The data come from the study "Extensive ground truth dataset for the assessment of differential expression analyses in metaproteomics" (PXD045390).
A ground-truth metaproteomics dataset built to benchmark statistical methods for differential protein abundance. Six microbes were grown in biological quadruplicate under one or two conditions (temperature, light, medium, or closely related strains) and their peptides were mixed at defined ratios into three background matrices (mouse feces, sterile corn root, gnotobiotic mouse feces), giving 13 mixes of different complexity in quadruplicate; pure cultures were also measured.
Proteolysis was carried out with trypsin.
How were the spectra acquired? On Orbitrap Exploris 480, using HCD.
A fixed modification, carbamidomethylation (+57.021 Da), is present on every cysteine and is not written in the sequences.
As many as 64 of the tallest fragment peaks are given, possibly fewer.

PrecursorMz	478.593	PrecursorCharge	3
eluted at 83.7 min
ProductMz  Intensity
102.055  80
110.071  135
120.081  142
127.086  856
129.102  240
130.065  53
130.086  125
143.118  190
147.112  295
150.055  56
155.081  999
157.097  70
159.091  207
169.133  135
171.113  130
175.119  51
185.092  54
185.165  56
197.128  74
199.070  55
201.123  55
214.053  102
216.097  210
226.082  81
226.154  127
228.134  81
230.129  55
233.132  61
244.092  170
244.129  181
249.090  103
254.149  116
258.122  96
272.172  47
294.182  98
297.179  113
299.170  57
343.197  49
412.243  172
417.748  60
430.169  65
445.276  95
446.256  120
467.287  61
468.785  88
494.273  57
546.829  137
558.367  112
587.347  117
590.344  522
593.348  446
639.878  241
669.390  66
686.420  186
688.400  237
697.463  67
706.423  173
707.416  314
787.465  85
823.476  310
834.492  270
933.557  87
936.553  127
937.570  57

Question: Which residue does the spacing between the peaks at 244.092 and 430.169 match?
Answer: A difference of 186.077 is observed; it matches tryptophan (W), residue mass 186.079.

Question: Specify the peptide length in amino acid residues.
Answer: Residue count: 13.

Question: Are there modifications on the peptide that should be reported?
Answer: None to report.

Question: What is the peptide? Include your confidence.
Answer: NEWAVGALPHLAR [very strong, 99%]

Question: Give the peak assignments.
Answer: 593.348 [y5]; 834.492 [y8]; 216.097 [a2]; 159.091 [imm(W)]; 706.423 [y6]; 244.092 [b2]; 110.071 [imm(H)]; 297.179 [y5++]; 933.557 [y9]; 228.134 [internal AVG]; 226.082 [b2-H2O]; 102.055 [imm(E)]; 430.169 [b3]; 467.287 [y9++]; 417.748 [y8++]; 299.170 [internal AVGA]; 175.119 [y1]
Likely co-fragmented peptide: GPVSGVIHQLAGGLK, 3+, precursor 478.28. Ions: 147.112 [y1]; 155.081 [b2]; 254.149 [b3]; 445.276 [y5]; 686.420 [y7]; 823.476 [y8]; 936.553 [y9]